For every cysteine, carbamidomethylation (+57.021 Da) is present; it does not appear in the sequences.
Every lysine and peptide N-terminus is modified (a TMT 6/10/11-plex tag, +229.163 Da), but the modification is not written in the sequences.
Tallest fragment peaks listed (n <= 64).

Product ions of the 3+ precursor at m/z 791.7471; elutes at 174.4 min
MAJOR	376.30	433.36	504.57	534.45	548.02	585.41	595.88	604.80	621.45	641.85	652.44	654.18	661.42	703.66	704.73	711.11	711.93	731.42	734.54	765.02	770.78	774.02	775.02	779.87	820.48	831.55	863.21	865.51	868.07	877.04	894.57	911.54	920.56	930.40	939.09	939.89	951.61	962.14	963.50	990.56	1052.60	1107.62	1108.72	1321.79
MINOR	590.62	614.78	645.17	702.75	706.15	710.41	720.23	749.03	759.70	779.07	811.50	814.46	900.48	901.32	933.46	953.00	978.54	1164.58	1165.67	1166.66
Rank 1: MVNSGM[Oxidation]LETITGCISTGK
Chance of being right: 65%
Other candidates: M[Oxidation]VNSGMLETITGCISTGK, 35%
Source protein: Serine/threonine-protein kinase RIO3 (RIOK3, O14730)
Ion assignments for the leading candidate:
- 376.30: y1
- 433.36: y2
- 534.45: y3
- 621.45: y4
- 734.54: y5
- 894.57: y6
- 951.61: y7
- 1052.60: y8
- 1165.67: y9
- 900.48: y15^2
- 865.51: b6
- 978.54: b7
- 1107.62: b8
- 604.80: b9^2
- 1321.79: b10
- 711.93: b11^2
- 820.48: b13^2
- 877.04: b14^2
- 920.56: b15^2
- 595.88: b9-18^2
- 652.44: b10-18^2
- 731.42: b12-18^2
- 811.50: b13-18^2
- 868.07: b14-18^2
- 911.54: b15-18^2
- 962.14: b16-18^2
- 990.56: b17-18^2
- 661.42: b4 or b10^2
- 1108.72: b8 13C

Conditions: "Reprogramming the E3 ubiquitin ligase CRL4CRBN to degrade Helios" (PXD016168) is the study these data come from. The sample was obtained from Homo sapiens. The sample: run type: fraction series; strain: Jurkat; material: cells; health: T-cell acute lymphoblastic leukemia cell line; time: 4 hours; tmt channels: vehicle (DMSO) x3, ALV1 1 µM, ALV2 1 µM; fraction: 13. Proteins were cut into peptides with trypsin. Instrument used: Orbitrap Fusion Lumos. Fragmentation used: CID. MS2 resolution: low (0.5 m/z tolerance).